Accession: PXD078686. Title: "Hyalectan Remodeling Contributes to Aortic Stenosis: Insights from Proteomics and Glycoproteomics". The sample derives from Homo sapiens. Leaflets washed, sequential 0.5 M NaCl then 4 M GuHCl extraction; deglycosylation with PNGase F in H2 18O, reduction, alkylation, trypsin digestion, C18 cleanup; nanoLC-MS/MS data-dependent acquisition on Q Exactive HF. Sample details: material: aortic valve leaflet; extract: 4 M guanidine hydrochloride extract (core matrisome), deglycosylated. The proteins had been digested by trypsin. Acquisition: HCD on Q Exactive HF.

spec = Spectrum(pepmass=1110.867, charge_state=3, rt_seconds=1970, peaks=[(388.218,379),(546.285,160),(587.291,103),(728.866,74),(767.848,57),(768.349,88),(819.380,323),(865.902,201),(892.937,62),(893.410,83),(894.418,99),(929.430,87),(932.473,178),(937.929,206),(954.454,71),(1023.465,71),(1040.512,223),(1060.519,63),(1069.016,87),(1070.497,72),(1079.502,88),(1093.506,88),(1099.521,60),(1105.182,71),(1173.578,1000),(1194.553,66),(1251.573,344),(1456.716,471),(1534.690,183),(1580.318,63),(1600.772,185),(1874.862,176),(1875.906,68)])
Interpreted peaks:
388.218 y4
546.285 y6 +GT
819.380 y9 +GTD
932.473 y10 +I
1060.519 y12 +GA
1173.578 y13 +P(ox)
587.291 y13^2
1456.716 y16 +P(ox)GL
728.866 y16^2
1600.772 y18 +GS
1040.512 y23^2
1069.016 y24^2 +G
1093.506 b11
1194.553 b12 +T
1251.573 b13 +G
1534.690 b16 +P(ox)P(ox)G
767.848 b16^2
865.902 b18^2 +PV
894.418 b19^2 +G
1874.862 b20 +S
937.929 b20^2
1079.502 b23^2 +P(ox)GL
929.430 b20-NH3^2
1070.497 b23-H2O^2
1105.182 precursor-NH3^3
768.349 b16^2 M+1
Candidate: GPEGPQGQRGETGP(ox)P(ox)GPVGSP(ox)GLP(ox)GAIGTDGTP(ox)GAK, very low
Neutral mass: 3329.579 Da